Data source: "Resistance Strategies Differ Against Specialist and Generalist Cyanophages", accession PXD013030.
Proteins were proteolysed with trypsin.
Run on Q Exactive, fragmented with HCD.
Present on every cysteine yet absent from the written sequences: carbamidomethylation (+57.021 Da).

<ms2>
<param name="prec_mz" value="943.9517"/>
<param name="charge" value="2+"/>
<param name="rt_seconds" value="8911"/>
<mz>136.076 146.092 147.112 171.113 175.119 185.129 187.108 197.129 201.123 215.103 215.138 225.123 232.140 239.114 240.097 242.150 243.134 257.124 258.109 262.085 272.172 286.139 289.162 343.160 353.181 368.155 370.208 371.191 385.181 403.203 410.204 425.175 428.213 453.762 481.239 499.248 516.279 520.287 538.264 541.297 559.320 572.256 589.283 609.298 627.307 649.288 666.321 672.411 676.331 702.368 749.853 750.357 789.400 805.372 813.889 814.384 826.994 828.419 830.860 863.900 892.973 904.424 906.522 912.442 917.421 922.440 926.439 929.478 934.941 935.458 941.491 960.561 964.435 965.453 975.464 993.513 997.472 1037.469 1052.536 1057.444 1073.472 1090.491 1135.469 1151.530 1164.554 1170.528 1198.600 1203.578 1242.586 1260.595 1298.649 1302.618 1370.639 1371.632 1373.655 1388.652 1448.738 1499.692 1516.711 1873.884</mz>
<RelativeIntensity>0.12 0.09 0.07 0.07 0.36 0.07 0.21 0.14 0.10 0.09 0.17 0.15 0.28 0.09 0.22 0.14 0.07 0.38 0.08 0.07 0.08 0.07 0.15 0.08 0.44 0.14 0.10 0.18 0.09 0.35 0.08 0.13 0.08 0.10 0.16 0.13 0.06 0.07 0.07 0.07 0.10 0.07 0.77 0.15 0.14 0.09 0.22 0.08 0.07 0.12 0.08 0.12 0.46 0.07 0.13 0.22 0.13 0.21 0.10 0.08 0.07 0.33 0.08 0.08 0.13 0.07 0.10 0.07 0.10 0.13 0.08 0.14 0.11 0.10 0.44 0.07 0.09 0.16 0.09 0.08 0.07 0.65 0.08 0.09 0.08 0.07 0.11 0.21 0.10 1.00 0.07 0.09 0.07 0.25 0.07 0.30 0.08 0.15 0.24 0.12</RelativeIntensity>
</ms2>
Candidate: ELQQQGLDADSIWNNR (0.99)
Modified residues: none
Formula: C79H123N25O29
Mass error: -1.6 ppm
Bonds covered: 14 of 15
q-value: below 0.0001
Precursor neutral mass: 1885.889 Da
Annotation: y1 at 175.119, y2 at 289.162, y3 at 403.203, y4 at 589.283, y5 at 702.368, y6 at 789.400, y7 at 904.424, y8 at 975.464, y9 at 1090.491, y10 at 1203.578, y11 at 1260.595, y12 at 1388.652, y13 at 1516.711, b2 at 243.134, b3 at 371.191, b4 at 499.248, b5 at 627.307, b8 at 912.442, y4-NH3 at 572.256, y9-NH3 at 1073.472, y11-H2O at 1242.586, y12-H2O at 1370.639, y12-NH3 at 1371.632, y13-NH3 at 1499.692, y13-H2O++ at 749.853, y14-H2O++ at 813.889, b2-H2O at 225.123, b3-H2O at 353.181, b4-H2O at 481.239, b5-H2O at 609.298, b6-H2O at 666.321, a2 at 215.138, precursor-H2O++ at 934.941, GL internal at 171.113, SI internal at 201.123, LQ internal at 242.150, QQ internal at 257.124, GLD internal at 286.139, LQQ internal at 370.208, QQQ internal at 385.181, y13-H2O++ 13C at 750.357, y14-H2O++ 13C at 814.384